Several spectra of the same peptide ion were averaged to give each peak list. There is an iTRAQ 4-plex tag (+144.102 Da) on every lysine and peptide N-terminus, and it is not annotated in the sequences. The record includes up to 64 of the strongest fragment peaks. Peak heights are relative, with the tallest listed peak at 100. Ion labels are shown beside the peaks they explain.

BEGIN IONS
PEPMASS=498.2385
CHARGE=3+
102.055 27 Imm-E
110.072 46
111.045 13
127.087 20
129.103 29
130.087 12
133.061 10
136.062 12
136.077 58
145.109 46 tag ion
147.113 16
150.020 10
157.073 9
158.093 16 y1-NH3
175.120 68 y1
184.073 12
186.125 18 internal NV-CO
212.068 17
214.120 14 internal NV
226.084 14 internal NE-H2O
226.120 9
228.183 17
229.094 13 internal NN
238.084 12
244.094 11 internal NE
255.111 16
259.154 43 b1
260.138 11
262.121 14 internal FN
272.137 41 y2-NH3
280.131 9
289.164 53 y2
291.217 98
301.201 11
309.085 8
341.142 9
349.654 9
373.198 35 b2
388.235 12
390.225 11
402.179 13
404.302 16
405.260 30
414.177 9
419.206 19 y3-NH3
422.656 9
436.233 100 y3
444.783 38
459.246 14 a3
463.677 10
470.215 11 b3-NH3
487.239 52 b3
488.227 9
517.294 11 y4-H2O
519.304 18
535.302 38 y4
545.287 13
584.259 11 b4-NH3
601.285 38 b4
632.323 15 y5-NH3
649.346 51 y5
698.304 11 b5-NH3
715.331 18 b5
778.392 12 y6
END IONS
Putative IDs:
- NNNNNENVFNR [firm]
Chemical formula: C57[13C]3H93N22[15N]O22
Monoisotopic mass: 1491.6937 Da
Share of listed intensity explained: 55%

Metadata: The sample is from Plasmodium falciparum. Precursors were fragmented using HCD.